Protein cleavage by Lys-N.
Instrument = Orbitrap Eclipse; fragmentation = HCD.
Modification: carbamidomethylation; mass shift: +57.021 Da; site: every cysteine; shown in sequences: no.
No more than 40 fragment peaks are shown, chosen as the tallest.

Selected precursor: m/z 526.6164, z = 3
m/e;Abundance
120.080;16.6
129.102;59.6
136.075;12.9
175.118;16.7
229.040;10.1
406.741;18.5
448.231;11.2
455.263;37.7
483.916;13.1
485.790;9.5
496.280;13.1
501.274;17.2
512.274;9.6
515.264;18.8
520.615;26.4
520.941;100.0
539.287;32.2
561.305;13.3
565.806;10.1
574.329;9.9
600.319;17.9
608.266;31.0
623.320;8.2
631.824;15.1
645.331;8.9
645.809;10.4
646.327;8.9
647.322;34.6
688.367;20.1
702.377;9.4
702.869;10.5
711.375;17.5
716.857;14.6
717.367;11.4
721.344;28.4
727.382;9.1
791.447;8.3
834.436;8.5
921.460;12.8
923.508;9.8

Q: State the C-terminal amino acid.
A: Arginine, R.

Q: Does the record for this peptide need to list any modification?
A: No, there is none to report.

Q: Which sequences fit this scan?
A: KRTDRSILCCLR, probability 0.99

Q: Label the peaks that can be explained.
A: 175.118 [y1 +R]; 448.231 [y3 +CL]; 608.266 [y4 +C]; 721.344 [y5 +L]; 834.436 [y6 +I]; 921.460 [y7 +S]; 539.287 [y8 2+ +R]; 647.322 [y10 2+ +TD]; 483.916 [y11 3+ +R]; 501.274 [b4]; 485.790 [b8 2+]; 565.806 [b9 2+ +C]; 716.857 [y11-NH3 2+]; 727.382 [b6-NH3]; 520.615 [parent-H2O 3+]; 520.941 [parent-NH3 3+]